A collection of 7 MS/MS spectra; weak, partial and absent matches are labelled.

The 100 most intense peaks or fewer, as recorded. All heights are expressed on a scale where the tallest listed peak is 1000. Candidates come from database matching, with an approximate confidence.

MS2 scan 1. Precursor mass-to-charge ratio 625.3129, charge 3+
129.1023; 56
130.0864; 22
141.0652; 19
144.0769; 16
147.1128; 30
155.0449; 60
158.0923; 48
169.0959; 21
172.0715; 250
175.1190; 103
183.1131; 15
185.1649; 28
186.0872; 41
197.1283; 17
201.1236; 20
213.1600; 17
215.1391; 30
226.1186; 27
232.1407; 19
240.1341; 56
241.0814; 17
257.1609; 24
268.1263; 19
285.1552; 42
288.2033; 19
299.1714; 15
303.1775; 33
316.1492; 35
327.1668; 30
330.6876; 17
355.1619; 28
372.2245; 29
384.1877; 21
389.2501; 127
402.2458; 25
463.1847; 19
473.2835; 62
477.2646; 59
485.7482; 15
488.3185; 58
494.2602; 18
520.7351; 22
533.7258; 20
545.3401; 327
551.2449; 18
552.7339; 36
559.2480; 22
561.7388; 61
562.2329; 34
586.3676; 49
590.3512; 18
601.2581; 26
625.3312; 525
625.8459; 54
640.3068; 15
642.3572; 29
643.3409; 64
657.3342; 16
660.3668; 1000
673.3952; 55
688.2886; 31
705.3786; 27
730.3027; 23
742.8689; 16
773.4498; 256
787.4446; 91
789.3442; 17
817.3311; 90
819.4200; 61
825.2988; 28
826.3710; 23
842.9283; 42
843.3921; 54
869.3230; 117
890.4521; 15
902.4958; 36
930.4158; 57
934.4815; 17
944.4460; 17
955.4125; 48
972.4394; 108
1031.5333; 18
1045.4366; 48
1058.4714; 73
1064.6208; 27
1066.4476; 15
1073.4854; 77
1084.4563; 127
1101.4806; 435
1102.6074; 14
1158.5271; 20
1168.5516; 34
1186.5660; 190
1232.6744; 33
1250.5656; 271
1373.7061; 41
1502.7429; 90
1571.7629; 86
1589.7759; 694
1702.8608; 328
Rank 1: GNLSERGEEEIN[+0.9840]GVTIR 99%
Source protein: Glycosyl transferase, group 1 (NCAV_0577, A0A2K5AQ53)
Annotation:
175.12: y1
288.20: y2
389.25: y3
488.32: y4
545.34: y5
660.37: y6
330.69: y6^2+
773.45: y7
902.50: y8
1031.53: y9
1373.71: y12
1502.74: y13
1589.78: y14
1702.86: y15
172.07: b2
285.16: b3
657.33: b6
843.39: b8
972.44: b9
1101.48: b10
551.24: b10^2+
158.09: y1-NH3
372.22: y3-NH3
642.36: y6-H2O
643.34: y6-NH3
742.87: y13-H2O^2+
1571.76: y14-H2O
842.93: y15-H2O^2+
155.04: b2-NH3
268.13: b3-NH3
355.16: b4-NH3
640.31: b6-NH3
826.37: b8-NH3
955.41: b9-NH3
1084.46: b10-NH3
144.08: a2
257.16: a3
944.45: a9
1073.49: a10
183.11: internal-LS-H2O
197.13: internal-TI-H2O
201.12: internal-LS
215.14: internal-TI

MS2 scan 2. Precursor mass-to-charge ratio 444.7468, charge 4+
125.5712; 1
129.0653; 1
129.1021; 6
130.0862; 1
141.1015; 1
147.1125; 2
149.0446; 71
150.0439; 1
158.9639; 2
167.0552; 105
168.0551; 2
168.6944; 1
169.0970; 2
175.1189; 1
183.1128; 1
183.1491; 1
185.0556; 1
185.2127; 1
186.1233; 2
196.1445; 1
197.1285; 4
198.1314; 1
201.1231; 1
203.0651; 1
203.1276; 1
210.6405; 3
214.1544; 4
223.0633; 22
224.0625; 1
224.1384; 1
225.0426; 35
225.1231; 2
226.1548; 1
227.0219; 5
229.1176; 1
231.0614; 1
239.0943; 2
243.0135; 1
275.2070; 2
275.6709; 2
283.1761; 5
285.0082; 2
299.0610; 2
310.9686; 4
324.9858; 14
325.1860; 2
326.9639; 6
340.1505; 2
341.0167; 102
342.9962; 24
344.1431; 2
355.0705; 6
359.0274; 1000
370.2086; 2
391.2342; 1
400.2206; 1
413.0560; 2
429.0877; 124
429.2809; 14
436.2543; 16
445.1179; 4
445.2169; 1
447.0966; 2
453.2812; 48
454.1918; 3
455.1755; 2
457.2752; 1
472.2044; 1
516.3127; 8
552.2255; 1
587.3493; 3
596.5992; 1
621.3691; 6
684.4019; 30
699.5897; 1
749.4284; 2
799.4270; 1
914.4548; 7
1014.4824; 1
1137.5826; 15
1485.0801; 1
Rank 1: KPINPAQLDDPASPGKK 60%
Annotation:
147.11: y1
275.21: y2
429.28: y4
516.31: y5
587.35: y6
684.40: y7
799.43: y8
400.22: y8^2+
914.45: y9
226.15: b2
453.28: b4
275.67: b5^2+
621.37: b6
749.43: b7
129.10: y1-H2O
130.09: y1-NH3
1137.58: y11-H2O
436.25: b4-NH3

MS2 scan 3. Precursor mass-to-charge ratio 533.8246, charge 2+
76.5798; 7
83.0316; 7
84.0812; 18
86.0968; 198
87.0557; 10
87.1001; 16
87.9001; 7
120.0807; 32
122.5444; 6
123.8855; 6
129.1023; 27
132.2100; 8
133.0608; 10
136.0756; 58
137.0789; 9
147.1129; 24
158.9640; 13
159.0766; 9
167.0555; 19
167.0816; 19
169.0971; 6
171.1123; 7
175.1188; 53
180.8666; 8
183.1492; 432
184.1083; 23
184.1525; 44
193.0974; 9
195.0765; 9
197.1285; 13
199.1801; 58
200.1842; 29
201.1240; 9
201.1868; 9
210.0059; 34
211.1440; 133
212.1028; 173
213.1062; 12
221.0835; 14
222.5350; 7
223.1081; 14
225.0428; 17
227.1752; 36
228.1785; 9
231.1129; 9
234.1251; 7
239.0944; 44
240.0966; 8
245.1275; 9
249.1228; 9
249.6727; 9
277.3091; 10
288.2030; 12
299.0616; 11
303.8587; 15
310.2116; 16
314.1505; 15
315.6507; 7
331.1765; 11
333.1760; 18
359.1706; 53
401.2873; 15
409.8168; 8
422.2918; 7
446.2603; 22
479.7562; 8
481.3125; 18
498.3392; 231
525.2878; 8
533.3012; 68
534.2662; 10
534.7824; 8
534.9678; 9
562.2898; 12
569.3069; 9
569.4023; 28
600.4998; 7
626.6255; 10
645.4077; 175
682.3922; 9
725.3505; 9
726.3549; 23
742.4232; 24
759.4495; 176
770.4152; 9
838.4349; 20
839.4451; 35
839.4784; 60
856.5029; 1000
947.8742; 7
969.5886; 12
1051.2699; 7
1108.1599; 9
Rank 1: PLPNFPIIR 99%
Source protein: succinate dehydrogenase (sdhB, A0A2K5APY3)
Annotation:
175.12: y1
288.20: y2
401.29: y3
498.34: y4
249.67: y4^2+
645.41: y5
759.45: y6
856.50: y7
969.59: y8
211.14: b2
569.31: b5
481.31: y4-NH3
742.42: y6-NH3
839.48: y7-NH3
183.15: a2
184.11: internal-PN-CO
199.18: internal-II-CO
212.10: internal-PN
227.18: internal-II
245.13: internal-FP
359.17: internal-PNF
682.39: internal-PNFPII
86.10: immonium L/I
87.06: immonium N
120.08: immonium F
87.10: immonium L/I iso1
184.15: a2 iso1
213.11: internal-PN iso1
228.18: internal-II iso1

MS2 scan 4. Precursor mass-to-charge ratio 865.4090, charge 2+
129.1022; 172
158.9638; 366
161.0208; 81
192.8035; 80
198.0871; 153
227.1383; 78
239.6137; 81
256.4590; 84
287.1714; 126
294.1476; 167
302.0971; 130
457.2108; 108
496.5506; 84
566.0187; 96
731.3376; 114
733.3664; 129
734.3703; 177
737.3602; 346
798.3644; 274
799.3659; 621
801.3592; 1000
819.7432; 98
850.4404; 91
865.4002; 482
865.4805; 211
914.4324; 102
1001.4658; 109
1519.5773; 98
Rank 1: ASGVDEGLSIPGW[+3.9949]YM[+15.9949]K 40%
Annotation:
294.15: y2
457.21: y3
801.36: y6
1001.47: y8
129.10: y1-H2O
737.36: y6-CH4SO
850.44: y7-CH4SO
198.09: b3-H2O
798.36: b9-H2O
302.10: internal-DEG

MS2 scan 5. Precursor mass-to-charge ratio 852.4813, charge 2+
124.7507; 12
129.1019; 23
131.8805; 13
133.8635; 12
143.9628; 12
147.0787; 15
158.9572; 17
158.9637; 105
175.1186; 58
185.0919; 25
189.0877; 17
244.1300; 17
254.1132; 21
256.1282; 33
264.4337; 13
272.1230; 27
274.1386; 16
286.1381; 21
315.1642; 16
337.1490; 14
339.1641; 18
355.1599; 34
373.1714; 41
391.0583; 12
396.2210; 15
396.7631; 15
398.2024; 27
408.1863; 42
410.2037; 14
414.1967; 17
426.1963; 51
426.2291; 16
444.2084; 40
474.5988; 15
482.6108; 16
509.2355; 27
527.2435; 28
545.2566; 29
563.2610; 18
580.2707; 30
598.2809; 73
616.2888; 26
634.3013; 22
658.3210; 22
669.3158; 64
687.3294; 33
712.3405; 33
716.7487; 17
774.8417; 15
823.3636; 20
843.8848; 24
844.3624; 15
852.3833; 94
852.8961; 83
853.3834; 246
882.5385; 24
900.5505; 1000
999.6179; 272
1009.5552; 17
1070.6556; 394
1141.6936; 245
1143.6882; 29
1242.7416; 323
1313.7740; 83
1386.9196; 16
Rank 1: STTTATAAVPSTTILLR 99%
Source protein: Putative adhesin (NCAV_1344, A0A2K5AS86)
Specificity: one end was not made by the enzyme
Annotation:
175.12: y1
900.55: y8
999.62: y9
1070.66: y10
1141.69: y11
1242.74: y12
1313.77: y13
189.09: b2
563.26: b6
634.30: b7
882.54: y8-H2O
272.12: b3-H2O
373.17: b4-H2O
444.21: b5-H2O
545.26: b6-H2O
616.29: b7-H2O
687.33: b8-H2O
185.09: internal-PS
244.13: internal-ATA
256.13: internal-TTA-H2O
274.14: internal-TTA
286.14: internal-PST
315.16: internal-ATAA

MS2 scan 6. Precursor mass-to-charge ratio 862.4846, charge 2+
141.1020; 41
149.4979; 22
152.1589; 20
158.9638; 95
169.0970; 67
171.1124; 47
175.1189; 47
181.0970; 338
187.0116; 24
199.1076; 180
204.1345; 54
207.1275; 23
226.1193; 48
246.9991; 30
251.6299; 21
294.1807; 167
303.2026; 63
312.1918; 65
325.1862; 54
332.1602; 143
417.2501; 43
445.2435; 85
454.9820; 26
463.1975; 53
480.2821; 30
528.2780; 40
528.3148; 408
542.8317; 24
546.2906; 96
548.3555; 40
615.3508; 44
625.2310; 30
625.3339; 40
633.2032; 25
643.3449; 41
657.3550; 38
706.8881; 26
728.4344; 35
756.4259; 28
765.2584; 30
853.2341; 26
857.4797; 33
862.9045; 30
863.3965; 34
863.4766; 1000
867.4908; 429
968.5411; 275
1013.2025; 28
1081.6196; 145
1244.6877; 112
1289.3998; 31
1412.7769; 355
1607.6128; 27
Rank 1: PTLPAYLTPIEPQVGK 99%
Source protein: Ammonia monooxygenase subunit A (amoA, A0A2I7UGI1)
Annotation:
204.13: y2
303.20: y3
528.31: y5
657.36: y6
867.49: y8
968.54: y9
1081.62: y10
1244.69: y11
1412.78: y13
706.89: y13^2+
199.11: b2
312.19: b3
480.28: b5
643.34: b6
756.43: b7
857.48: b8
181.10: b2-H2O
294.18: b3-H2O
625.33: b6-H2O
171.11: a2
615.35: a6
728.43: a7
141.10: internal-PA-CO
169.10: internal-PA
226.12: internal-PQ
325.19: internal-PQV
332.16: internal-PAY
445.24: internal-LPAY
546.29: internal-PAYLT

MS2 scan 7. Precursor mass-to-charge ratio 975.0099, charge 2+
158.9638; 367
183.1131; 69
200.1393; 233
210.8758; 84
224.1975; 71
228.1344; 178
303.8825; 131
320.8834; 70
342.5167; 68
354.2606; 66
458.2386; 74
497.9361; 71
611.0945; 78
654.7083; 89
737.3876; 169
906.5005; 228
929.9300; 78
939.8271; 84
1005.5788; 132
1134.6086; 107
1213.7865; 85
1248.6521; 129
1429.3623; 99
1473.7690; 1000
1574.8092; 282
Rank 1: QVFTPQNEVGVEFLSVR 90%
Source protein: Uncharacterized protein (NCAV_1162, A0A2K5ARU7)
Specificity: one end was not made by the enzyme
Annotation:
906.50: y8
1005.58: y9
1134.61: y10
1248.65: y11
1473.77: y13
737.39: y13^2+
1574.81: y14
228.13: b2
458.24: b4-H2O
200.14: a2

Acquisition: Material from Candidatus Nitrosocaldus cavascurensis was analysed. Cleavage enzyme: trypsin. Data were collected on Q Exactive HF. Charge deconvolution was applied to those fragments whose charge was readable.